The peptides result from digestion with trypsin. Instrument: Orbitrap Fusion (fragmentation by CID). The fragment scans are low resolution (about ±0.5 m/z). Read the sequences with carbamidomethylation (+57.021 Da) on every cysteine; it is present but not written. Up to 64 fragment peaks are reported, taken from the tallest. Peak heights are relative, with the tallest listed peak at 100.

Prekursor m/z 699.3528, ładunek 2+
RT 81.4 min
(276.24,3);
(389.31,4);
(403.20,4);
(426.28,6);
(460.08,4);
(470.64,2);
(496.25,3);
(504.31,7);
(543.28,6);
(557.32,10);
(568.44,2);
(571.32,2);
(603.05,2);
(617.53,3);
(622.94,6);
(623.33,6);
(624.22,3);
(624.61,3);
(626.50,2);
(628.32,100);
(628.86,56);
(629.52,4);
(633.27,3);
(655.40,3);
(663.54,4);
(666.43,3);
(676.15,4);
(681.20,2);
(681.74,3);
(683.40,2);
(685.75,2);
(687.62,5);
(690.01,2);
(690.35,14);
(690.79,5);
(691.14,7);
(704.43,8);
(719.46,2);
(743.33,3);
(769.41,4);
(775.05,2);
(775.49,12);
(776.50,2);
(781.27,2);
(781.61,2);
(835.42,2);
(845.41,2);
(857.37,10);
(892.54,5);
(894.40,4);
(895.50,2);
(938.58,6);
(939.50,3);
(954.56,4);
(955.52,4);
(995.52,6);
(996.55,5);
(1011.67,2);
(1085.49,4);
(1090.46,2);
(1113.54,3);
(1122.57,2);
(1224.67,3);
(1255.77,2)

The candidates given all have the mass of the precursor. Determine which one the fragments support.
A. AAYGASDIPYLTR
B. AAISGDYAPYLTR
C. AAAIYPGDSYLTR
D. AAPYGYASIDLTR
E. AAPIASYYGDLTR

Answer: D
Matches among the b and y ions: 6 for A, 7 for B, 6 for C, 17 for D and 8 for E.

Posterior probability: 0.99
Ions assigned: 628.32 is y11²⁺, 690.35 is parent-H2O²⁺, 775.49 is y7, 704.43 is y6, 504.31 is y4, 995.52 is y9, 938.58 is y8, 623.33 is b6, 996.55 is y9 M+1, 389.31 is y3, 403.20 is b4, 894.40 is b9, 617.53 is y5, 276.24 is y2, 939.50 is y8 M+1, 624.22 is b6 M+1, 1255.77 is y11, 776.50 is y7 M+1, 895.50 is b9 M+1, 1122.57 is b11